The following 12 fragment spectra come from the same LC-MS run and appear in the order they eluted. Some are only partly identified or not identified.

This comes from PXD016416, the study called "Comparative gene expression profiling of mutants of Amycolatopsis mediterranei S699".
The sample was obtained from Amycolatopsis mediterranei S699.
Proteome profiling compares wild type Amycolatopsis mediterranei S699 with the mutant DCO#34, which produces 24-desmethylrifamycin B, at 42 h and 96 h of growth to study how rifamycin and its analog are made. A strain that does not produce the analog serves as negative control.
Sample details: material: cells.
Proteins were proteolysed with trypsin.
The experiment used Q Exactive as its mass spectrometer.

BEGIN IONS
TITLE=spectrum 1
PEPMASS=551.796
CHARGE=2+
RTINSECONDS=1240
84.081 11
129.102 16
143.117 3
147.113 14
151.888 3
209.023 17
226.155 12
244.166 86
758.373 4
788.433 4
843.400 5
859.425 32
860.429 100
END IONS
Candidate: SVQFGGVPSPK
Probability: 55%
Fragment assignments: imm. K-NH3 84.081 | y1-H2O+ 129.102 | y1+ 147.113 | y2-H2O+ 226.155 | y2+ 244.166 | y8+ 788.433 | b9+ 859.425

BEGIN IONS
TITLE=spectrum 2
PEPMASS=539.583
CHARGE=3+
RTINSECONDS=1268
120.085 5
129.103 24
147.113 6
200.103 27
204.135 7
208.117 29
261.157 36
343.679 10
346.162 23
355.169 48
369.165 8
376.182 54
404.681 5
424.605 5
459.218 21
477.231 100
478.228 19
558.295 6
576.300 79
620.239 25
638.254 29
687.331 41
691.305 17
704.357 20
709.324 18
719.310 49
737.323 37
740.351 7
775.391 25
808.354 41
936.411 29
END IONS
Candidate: no confident match

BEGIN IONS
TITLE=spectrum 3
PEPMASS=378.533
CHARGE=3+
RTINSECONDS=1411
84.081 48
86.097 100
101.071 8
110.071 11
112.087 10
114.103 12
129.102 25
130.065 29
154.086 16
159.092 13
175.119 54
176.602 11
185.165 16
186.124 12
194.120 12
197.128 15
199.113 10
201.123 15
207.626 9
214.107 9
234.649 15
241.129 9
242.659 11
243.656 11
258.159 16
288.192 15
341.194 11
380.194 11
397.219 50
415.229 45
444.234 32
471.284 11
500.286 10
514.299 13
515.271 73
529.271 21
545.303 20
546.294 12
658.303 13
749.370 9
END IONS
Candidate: unknown

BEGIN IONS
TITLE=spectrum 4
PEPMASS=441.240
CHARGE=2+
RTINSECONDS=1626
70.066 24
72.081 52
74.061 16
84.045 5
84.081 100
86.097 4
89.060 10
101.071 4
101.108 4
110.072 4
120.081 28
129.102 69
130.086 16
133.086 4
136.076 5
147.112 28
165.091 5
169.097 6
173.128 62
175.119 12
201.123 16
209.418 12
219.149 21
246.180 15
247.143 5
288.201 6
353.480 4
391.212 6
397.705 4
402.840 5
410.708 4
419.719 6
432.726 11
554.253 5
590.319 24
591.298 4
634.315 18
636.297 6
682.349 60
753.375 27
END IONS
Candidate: no confident match

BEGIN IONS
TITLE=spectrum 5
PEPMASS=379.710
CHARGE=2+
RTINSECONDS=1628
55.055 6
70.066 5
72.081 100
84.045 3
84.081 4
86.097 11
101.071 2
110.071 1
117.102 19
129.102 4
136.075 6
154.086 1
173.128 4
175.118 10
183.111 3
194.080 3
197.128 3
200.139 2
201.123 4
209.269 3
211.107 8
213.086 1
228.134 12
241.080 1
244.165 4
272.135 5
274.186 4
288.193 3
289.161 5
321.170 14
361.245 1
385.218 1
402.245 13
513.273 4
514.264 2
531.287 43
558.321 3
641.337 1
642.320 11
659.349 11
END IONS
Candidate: unknown

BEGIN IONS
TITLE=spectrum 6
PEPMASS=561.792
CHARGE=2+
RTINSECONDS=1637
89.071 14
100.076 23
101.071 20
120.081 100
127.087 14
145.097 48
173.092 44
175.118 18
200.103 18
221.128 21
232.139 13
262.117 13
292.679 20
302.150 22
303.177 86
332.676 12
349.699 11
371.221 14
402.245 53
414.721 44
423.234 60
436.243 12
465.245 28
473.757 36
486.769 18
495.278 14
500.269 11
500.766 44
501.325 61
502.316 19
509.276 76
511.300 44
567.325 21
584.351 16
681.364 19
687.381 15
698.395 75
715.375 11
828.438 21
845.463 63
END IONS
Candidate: unassigned

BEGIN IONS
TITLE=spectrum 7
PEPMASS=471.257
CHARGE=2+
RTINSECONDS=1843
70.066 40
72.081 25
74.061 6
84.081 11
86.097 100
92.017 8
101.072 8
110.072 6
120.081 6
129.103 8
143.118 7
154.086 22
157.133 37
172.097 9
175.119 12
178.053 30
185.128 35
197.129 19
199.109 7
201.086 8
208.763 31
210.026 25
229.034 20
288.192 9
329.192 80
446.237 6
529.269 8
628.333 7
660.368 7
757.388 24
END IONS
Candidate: LAEALDPGR
Probability: 60%
Fragment assignments: imm. P 70.066 | imm. L/I 86.097 | a2+ 157.133 | y1+ 175.119 | b2+ 185.128 | internal AE 201.086 | y3+ 329.192 | y6+ 628.333 | y7+ 757.388

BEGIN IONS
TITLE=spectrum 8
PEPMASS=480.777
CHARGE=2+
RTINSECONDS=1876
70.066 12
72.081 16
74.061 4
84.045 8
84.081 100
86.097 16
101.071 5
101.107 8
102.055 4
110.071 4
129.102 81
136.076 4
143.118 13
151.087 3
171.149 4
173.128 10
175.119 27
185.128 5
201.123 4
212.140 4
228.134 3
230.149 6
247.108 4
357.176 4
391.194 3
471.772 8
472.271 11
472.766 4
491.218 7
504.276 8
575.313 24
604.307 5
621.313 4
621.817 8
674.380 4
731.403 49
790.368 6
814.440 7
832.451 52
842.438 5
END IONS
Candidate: KELRESAK
Probability: 45%
Fragment assignments: imm. E-H2O 84.045 | imm. K-NH3 84.081 | imm. L/I 86.097 | a1+ 101.107 | imm. E 102.055 | y1-H2O+ 129.102 | y2-NH3+ 201.123 | a2+ 230.149 | p-H2O++ 471.772 | p-NH3++ 472.271 | b7+ 814.440 | y7+ 832.451

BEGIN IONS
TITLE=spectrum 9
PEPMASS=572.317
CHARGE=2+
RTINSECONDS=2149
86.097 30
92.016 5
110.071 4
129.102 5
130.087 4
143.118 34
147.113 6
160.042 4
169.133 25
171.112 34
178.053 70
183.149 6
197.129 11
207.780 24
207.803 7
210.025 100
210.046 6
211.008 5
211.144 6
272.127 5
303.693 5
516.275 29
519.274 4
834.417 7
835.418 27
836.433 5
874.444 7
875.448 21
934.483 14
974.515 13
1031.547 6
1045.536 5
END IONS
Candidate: not identified

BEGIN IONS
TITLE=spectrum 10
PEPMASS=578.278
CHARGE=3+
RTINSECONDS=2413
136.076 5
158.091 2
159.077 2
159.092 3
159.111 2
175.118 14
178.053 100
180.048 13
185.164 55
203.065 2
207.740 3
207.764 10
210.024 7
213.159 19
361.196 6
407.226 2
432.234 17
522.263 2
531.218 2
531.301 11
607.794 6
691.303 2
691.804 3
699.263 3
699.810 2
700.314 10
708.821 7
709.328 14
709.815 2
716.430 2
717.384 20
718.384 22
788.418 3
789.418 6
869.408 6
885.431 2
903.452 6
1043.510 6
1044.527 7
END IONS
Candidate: unassigned

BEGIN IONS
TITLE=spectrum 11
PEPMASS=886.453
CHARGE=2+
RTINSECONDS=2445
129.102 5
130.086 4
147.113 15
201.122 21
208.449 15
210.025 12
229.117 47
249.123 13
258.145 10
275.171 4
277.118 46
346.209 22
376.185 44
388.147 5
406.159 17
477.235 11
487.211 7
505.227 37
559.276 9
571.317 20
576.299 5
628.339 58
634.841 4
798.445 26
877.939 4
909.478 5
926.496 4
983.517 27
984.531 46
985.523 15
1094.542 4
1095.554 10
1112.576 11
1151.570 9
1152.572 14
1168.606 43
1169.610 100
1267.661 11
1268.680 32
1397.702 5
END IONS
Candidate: not identified

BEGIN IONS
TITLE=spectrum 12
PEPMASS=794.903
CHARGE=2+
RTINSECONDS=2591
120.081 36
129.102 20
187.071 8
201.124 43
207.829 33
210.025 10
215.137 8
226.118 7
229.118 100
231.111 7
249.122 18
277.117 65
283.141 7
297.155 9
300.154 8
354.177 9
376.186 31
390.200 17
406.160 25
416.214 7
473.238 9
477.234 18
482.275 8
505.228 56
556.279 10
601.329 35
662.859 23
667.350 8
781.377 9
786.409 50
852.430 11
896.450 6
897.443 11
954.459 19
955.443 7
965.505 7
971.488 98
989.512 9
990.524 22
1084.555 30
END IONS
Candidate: no confident match